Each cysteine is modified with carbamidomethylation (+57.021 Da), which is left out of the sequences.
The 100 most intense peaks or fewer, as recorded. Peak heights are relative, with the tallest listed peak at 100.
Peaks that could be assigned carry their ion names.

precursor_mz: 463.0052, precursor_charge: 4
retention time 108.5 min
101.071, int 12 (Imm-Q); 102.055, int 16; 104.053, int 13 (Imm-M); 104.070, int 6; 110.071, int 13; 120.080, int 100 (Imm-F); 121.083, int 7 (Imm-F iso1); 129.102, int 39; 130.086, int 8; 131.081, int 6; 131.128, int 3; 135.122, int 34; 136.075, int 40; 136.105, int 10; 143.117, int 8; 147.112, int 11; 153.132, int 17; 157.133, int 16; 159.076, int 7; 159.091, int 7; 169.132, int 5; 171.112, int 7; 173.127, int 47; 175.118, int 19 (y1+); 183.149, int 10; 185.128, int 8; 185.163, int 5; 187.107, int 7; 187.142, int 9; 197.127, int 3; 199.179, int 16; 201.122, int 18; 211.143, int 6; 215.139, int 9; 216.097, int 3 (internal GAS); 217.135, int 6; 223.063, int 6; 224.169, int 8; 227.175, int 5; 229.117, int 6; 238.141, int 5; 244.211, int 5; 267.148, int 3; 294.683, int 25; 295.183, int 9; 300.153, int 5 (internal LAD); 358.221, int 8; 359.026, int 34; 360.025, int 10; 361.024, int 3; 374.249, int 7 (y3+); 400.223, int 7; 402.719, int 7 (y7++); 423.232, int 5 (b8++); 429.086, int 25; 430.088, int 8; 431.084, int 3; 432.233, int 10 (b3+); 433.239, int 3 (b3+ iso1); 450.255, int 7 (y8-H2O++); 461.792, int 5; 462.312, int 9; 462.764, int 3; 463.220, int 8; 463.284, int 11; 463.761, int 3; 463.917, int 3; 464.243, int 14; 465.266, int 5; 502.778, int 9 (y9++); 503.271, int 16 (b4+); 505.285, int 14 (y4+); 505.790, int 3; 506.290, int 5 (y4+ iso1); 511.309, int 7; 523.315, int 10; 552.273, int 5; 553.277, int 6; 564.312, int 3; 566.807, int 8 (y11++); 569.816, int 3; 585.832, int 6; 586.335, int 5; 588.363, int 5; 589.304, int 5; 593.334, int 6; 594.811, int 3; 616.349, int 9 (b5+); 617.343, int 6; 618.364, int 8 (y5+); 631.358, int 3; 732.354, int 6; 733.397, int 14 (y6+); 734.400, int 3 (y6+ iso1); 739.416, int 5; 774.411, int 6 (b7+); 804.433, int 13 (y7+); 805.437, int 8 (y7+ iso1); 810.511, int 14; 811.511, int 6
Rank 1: FQRAITGASLADIMAKR [99%]
PTMs: none
Theoretical neutral mass: 1848.0040 Da
Precursor error: -6.6 ppm
Explained intensity: 30%
Backbone bonds with an ion: 12 of 16
Source protein: Large ribosomal subunit protein eL24 (RPL24, P83731)
Residues whose order the peaks leave open: F1-R3, S9-L10, A15-K16

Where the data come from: In terms of species, the sample is from Homo sapiens. Cleavage enzyme: trypsin. These are HCD spectra.